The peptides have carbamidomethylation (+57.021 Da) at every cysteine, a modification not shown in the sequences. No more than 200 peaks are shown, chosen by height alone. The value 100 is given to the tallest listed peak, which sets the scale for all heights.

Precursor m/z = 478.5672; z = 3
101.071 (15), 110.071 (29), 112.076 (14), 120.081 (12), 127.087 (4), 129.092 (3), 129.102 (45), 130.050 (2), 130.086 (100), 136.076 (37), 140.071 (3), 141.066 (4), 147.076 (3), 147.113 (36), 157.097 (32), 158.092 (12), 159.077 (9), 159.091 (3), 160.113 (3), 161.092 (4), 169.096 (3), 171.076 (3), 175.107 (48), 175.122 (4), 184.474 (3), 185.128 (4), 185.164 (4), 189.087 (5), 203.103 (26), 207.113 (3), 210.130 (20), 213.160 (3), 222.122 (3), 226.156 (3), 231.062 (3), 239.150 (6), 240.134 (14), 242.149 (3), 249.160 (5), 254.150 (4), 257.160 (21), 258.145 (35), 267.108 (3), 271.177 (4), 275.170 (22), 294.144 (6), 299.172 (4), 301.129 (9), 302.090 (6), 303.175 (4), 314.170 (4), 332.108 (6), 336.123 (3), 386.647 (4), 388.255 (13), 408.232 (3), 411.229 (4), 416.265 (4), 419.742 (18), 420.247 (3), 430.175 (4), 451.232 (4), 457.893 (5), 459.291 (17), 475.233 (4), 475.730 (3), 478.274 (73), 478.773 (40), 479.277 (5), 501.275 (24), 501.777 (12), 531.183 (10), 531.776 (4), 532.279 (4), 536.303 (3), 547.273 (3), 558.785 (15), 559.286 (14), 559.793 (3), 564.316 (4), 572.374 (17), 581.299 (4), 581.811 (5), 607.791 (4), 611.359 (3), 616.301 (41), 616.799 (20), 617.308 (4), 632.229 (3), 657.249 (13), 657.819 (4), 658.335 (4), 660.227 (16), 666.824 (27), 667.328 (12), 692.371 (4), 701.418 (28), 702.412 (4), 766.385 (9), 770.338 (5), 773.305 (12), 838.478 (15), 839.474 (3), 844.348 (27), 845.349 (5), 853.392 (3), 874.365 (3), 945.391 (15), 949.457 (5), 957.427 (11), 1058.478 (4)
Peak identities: y1-NH3+ at 130.086, a2+ at 175.107, y1-H2O+ at 129.102, y10++ at 616.301, Y immonium at 136.076, y1+ at 147.113, y2-NH3+ at 258.145, H immonium at 110.071, y6+ at 701.418, y11++ at 666.824, b2+ at 203.103, y8++ at 501.275, y2+ at 275.170, y2-H2O+ at 257.160, y10++ iso1 at 616.799, y7++ at 419.742, y4+ at 459.291, y5+ at 572.374, Q immonium at 101.071, y7+ at 838.478, y9++ at 558.785, y9++ iso1 at 559.286, y3+ at 388.255, y11++ iso1 at 667.328, y8++ iso1 at 501.777, internal DDYH at 531.183, internal YH at 301.129, internal TDD at 332.108, internal HELA at 451.232, internal ELA at 314.170, internal YHE at 430.175, y11-H2O++ at 657.819, y7-NH3++ at 411.229, y10-NH3++ at 607.791, internal LA at 185.128, internal IQ at 242.149, y7+ iso1 at 839.474, internal DD at 231.062, y9++ iso2 at 559.793, internal HE at 267.108, y7++ iso1 at 420.247
Match: TTDDYHELAIQK [very strong, 99%]
Modified residues: none; Mass error: -2.5 ppm; Explained intensity: 59%; Backbone bonds with an ion: 11 of 11; Taxon: Liquorilactobacillus hordei; Stretches of unproven order: none

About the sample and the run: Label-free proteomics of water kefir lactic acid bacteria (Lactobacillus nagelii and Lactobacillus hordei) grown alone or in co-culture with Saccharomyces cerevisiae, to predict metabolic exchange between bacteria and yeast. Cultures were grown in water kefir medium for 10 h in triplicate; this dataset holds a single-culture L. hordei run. For digestion, trypsin was used. The measurements used Q Exactive HF as the mass spectrometer and HCD for fragmentation.